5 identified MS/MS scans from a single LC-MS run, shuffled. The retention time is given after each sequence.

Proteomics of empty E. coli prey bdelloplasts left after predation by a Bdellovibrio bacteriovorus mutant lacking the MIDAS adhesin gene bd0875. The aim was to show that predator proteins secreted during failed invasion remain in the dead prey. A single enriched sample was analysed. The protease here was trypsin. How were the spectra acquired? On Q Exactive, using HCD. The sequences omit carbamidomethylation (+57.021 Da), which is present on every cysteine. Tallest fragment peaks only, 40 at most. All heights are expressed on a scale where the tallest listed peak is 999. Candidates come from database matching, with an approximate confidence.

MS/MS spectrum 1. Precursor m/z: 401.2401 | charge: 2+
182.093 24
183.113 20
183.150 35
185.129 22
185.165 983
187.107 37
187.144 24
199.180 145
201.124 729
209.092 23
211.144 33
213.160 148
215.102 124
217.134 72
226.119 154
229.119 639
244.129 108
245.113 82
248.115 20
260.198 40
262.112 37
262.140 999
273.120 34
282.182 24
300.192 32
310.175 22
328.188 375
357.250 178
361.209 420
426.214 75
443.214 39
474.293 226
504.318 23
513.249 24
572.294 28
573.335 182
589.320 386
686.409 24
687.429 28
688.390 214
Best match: LVDLVDK, 99%
Peak assignments: 262.140 y2; 361.209 y3; 474.293 y4; 589.320 y5; 688.390 y6; 213.160 b2; 328.188 b3; 244.129 y2-18; 245.113 y2-17; 572.294 y5-17; 310.175 b3-18; 185.165 a2; 300.192 a3; 187.107 internal-VD-28; 201.124 internal-DL-28; 215.102 internal-VD; 229.119 internal-DL; 443.214 internal-DLVD
tR = 23.9 min

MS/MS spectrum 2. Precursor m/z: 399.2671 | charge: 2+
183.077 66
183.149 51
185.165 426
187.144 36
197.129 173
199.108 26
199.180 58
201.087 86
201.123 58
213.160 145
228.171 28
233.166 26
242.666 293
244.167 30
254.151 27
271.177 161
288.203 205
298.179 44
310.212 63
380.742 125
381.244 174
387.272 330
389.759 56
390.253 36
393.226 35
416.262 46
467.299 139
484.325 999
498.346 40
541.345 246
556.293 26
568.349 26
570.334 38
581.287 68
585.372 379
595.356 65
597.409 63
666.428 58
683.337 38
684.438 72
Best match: LVTPVLR, 99%
Peak assignments: 288.203 y2; 387.272 y3; 484.325 y4; 242.666 y4^2; 585.372 y5; 684.438 y6; 213.160 b2; 271.177 y2-17; 467.299 y4-17; 568.349 y5-17; 666.428 y6-18; 185.165 a2; 197.129 internal-PV; 199.108 internal-TP; 201.123 internal-VT; 298.179 internal-VTP; 310.212 internal-PVL
tR = 24.6 min

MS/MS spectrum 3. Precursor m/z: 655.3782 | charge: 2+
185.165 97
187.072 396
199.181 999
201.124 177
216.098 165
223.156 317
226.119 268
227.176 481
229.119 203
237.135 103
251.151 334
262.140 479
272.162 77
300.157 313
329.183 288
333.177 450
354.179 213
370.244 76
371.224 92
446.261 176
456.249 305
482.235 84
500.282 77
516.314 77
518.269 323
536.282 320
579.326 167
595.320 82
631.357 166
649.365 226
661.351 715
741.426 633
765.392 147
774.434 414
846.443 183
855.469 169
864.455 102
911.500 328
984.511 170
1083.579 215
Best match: LIVENPQQQLK, 99%
Peak assignments: 516.314 y4; 741.426 y6; 855.469 y7; 984.511 y8; 1083.579 y9; 227.176 b2; 370.244 y3-18; 199.181 a2; 354.179 internal-PQQ; 482.235 internal-PQQQ; 595.320 internal-PQQQL
tR = 22.4 min

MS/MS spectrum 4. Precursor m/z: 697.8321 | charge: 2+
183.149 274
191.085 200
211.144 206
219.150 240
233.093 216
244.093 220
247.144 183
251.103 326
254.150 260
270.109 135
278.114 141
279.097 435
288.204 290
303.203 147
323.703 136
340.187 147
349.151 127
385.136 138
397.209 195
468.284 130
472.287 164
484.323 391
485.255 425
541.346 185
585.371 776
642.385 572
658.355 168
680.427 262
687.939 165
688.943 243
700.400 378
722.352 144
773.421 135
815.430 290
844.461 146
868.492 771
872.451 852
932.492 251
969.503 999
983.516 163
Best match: YDFPGDDTPIVR, 99%
Peak assignments: 484.323 y4; 585.371 y5; 700.400 y6; 815.430 y7; 872.451 y8; 969.503 y9; 485.255 y9^2; 279.097 b2; 251.103 a2; 183.149 internal-PI-28; 211.144 internal-PI; 270.109 internal-PGD; 385.136 internal-PGDD
tR = 46.5 min

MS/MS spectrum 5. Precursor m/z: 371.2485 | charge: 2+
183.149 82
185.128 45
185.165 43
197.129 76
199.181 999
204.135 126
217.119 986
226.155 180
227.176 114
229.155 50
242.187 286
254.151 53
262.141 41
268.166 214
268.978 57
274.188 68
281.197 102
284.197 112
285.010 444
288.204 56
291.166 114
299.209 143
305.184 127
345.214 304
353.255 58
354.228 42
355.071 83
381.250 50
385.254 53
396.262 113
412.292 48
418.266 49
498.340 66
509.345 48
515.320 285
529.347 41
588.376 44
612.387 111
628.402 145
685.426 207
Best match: ILGLKPT, 95%
Peak assignments: 217.119 y2; 345.214 y3; 515.320 y5; 628.402 y6; 227.176 b2; 284.197 b3; 199.181 a2; 226.155 internal-KP; 242.187 internal-LK; 299.209 internal-GLK; 396.262 internal-GLKP; 412.292 internal-LGLK
tR = 24.9 min